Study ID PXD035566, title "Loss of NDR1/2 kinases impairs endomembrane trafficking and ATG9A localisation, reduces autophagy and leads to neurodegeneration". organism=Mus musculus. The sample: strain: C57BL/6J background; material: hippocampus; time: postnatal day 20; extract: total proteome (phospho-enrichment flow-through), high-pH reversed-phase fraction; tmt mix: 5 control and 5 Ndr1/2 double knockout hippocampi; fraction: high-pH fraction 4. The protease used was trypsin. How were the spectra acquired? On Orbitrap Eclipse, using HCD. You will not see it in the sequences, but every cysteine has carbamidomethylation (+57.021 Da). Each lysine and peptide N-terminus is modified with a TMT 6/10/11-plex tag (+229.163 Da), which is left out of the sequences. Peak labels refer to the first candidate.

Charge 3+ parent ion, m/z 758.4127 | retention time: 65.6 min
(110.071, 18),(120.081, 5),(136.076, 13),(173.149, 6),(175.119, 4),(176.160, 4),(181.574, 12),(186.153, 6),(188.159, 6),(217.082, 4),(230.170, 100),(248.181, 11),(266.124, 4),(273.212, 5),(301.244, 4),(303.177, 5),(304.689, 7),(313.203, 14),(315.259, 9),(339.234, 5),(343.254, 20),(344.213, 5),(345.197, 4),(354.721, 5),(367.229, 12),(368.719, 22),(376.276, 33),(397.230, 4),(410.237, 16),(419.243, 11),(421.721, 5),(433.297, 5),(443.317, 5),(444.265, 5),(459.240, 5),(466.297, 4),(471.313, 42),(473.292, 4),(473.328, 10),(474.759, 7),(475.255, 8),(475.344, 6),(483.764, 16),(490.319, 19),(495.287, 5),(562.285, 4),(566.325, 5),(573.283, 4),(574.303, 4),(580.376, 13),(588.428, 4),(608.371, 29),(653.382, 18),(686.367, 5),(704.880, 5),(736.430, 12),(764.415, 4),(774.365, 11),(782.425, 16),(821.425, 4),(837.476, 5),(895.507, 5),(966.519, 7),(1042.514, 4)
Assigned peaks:
| m/z | ion |
|---|---|
| 376.276 | y1 +K |
| 490.319 | y2 +N |
| 653.382 | y3 +Y |
| 782.425 | y4 +E |
| 895.507 | y5 +L |
| 343.254 | b1 +L |
| 471.313 | b2 +Q |
| 608.371 | b3 +H |
| 304.689 | b3^2 |
| 736.430 | b4 +Q |
| 368.719 | b4^2 |
| 837.476 | b5 +T |
| 419.243 | b5^2 |
| 966.519 | b6 +E |
| 483.764 | b6^2 |
| 473.292 | y2-17 |
| 764.415 | y4-18 |
| 410.237 | b5-18^2 |
| 474.759 | b6-18^2 |
| 475.255 | b6-17^2 |
| 315.259 | a1 |
| 443.317 | a2 |
| 580.376 | a3 |
| 266.124 | int QH |
| 110.071 | Imm-H |
| 136.076 | Imm-Y |
| 230.170 | whole tag |
ID: LQHQTELGNQLEYNK, probability 99%
Molecular formula: C94[13C]8H163N25[15N]2O31
Cleavages seen: 11 of 14
Source protein: Serine/threonine-protein kinase TAO2 (Taok2, Q6ZQ29)
Order not shown by the fragments: L7-Q10